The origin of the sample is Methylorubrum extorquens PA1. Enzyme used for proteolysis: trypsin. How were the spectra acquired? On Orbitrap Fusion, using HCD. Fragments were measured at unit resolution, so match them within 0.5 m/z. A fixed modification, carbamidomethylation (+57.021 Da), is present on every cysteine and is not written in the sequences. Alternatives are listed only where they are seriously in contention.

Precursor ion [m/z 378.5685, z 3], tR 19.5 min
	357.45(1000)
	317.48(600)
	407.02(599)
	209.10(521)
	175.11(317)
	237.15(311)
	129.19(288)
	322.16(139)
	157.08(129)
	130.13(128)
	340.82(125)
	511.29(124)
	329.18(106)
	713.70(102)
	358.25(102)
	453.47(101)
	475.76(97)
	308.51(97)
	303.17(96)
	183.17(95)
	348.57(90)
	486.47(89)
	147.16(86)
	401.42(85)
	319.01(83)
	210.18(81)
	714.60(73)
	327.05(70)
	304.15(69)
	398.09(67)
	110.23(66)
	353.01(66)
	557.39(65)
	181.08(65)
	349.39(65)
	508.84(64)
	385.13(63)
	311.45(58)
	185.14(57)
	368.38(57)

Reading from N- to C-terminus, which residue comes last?
It is arginine (R).

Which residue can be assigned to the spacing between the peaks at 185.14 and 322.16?
The peaks are 137.02 apart, matching histidine (H) with residue mass 137.06.

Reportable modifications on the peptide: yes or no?
The answer is no.

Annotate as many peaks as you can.
175.11: y1+, 308.51: y5++, 357.45: y6++, 407.02: y7++, 475.76: y8++, 317.48: y8+++, 511.29: y9++, 185.14: b2+, 322.16: b3+, 385.13: y3-NH3+, 157.08: a2+ or y1-H2O+, 110.23: immonium H

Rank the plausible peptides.
LAHVPLTARR
Match confidence: near certain

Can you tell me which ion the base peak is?
Peak at m/z 357.45, assigned y6++: the last 6 residues (PLTARR), charge 2+.

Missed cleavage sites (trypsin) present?
Missed after R9; count 1.